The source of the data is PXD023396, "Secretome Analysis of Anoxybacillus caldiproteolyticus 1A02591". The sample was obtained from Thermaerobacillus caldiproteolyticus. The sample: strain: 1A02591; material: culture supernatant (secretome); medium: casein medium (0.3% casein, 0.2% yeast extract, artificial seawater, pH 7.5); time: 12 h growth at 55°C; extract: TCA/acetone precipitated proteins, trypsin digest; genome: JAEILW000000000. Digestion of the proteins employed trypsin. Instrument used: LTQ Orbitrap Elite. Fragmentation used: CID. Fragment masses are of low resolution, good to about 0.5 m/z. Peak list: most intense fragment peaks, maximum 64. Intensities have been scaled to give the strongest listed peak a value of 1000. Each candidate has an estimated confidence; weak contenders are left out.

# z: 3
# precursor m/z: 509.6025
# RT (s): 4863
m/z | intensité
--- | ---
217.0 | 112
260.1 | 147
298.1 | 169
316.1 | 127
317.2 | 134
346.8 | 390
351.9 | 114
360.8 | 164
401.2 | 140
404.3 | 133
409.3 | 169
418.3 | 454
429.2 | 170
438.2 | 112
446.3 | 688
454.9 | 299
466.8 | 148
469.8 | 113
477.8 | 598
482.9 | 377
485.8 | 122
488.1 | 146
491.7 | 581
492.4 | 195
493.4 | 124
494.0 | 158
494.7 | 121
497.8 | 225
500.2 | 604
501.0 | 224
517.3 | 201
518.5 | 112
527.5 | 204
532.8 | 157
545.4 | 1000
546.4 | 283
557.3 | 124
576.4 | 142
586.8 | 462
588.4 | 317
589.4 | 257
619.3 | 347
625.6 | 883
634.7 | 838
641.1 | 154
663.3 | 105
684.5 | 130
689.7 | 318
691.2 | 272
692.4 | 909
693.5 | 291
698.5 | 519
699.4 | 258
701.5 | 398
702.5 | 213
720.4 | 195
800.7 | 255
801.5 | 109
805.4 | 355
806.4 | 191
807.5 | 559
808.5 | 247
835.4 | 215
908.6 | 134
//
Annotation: 317.2: y3, 446.3: y4, 545.4: y5, 692.4: y6, 346.8: y6^2+, 807.5: y7, 404.3: y7^2+, 908.6: y8, 454.9: y8^2+, 634.7: y11^2+, 698.5: y12^2+, 260.1: b2, 619.3: b5, 720.4: b6, 360.8: b6^2+, 835.4: b7, 418.3: b7^2+, 491.7: b8^2+, 429.2: y4-NH3, 351.9: b6-H2O^2+, 482.9: b8-H2O^2+, 546.4: y5 isotope, 693.5: y6 isotope, 808.5: y7 isotope
Proposed sequence: MKPVYTDFVEAVK [99%]
Modified residues: none; Monoisotopic mass: 1525.7851 Da; Mass error: +0.4 ppm; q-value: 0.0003; From protein: 3-oxoacid CoA-transferase subunit A (HNR31_002149, A0A7W0BY65); Position in protein: 1-13; Protein's organism: Thermaerobacillus caldiproteolyticus